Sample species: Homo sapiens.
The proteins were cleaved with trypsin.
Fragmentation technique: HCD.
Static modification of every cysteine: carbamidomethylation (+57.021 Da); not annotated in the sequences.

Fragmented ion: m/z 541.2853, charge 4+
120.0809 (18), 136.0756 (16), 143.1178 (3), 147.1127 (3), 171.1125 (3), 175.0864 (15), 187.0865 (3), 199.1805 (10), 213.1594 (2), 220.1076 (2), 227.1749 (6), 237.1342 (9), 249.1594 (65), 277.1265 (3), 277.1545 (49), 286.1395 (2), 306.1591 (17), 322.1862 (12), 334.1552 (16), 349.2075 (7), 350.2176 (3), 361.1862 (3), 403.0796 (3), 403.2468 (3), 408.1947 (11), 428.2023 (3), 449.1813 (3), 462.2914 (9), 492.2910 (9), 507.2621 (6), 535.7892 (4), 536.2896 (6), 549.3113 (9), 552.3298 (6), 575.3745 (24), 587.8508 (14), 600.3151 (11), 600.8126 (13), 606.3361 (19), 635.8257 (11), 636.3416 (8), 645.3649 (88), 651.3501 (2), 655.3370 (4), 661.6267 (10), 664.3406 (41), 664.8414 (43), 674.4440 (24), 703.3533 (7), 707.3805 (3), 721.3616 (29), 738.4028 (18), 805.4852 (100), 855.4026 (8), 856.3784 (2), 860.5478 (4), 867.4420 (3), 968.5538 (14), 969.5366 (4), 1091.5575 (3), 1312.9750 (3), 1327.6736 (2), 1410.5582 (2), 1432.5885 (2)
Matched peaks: y1 at 147.11, y3 at 349.21, y4 at 462.29, y5 at 575.37, y6 at 674.44, y7 at 805.49, y7 2+ at 403.25, y8 at 968.55, a2 at 277.15, int(LYM) at 408.19, int(LYMV) at 507.26, int(KLYM) at 536.29, immonium Y at 136.08
Peptide: [+42.0106]-YVYQPMEKLYMVLITTK (90%)
Elemental formula: C102H160N20O27S2
Error: -3.8 ppm
Bonds covered: 7 of 16
Species: Homo sapiens
Residues the ladder does not order: Y1-L9
Probable co-eluting peptide: VHLLNAHGLDEAGIDGGGIFR, 4+, precursor 541.03. Ions: b2 at 237.13, y2 at 322.19, b3 at 350.22, y4 at 492.29, y5 at 549.31, y6 at 606.34, y7 at 721.36, b13 at 1327.67